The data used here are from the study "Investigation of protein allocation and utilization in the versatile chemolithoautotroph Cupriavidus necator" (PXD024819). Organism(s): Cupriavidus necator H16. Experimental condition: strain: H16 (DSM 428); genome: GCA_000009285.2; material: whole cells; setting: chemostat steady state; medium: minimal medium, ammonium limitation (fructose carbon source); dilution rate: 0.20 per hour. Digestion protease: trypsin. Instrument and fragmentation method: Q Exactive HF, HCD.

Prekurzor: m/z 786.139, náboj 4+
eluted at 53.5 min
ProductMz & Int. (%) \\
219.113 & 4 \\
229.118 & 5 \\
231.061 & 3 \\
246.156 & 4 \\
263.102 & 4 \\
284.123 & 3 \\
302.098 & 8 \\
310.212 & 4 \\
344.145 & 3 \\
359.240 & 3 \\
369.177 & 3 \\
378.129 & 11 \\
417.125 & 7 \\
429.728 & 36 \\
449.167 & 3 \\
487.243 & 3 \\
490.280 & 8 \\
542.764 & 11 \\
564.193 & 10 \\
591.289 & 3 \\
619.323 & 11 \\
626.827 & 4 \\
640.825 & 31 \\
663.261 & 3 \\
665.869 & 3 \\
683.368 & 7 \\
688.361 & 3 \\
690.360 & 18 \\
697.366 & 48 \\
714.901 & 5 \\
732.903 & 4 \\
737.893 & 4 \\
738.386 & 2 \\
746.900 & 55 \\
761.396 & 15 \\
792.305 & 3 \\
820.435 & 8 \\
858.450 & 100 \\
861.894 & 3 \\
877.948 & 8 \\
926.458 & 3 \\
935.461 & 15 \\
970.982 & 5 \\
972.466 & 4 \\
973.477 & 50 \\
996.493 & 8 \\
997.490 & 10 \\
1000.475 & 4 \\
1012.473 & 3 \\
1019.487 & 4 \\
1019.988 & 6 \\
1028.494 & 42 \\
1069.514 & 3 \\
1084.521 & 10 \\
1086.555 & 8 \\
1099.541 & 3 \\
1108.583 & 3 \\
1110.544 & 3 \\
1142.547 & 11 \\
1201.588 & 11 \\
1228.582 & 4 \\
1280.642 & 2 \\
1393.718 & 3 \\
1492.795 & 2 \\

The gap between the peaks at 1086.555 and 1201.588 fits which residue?
The difference is 115.033, which corresponds to aspartate (D), residue mass 115.027.

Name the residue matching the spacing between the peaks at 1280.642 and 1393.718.
The separation is 113.076, consistent with leucine or isoleucine (L/I) at residue mass 113.084.

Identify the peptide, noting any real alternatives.
RVTM(+15.99)ELGGHSPVLVFDDADIDPAAEMLAR
Confidence: high, 99%

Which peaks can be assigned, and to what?
229.118 is int(DI), 231.061 is int(DD), 246.156 is y2, 263.102 is int(FD), 284.123 is int(DPA), 302.098 is int(DDA), 310.212 is int(PVL), 344.145 is int(DID), 359.240 is y3, 369.177 is int(PAAE), 378.129 is int(FDD), 417.125 is int(DDAD), 429.728 is y8++, 449.167 is int(FDDA), 487.243 is y9++, 490.280 is y4, 542.764 is b10++, 591.289 is b11++, 619.323 is y5, 640.825 is b12++, 688.361 is b13-H2O++, 690.360 is y6, 697.366 is b13++, 737.893 is b14-H2O++, 738.386 is b14-NH3++, 746.900 is b14++, 761.396 is y7, 820.435 is b15++, 858.450 is y8, 877.948 is b16++, 926.458 is b17-H2O++, 935.461 is b17++, 970.982 is b18++, 972.466 is y18-NH3++, 973.477 is y9, 997.490 is b9, 1019.487 is b19-H2O++, 1019.988 is b19-NH3++, 1028.494 is b19++, 1084.521 is b10, 1086.555 is y10, 1142.547 is b21++, 1201.588 is y11, 1280.642 is b12, 1393.718 is b13, 1492.795 is b14

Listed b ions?
b9, b10, b11, b12, b13, b14, b15, b16, b17, b18, b19 and b21.

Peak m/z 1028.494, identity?
The m/z 1028.494 peak is b19++, meaning the first 19 residues (RVTMELGGHSPVLVFDDAD), charge 2+.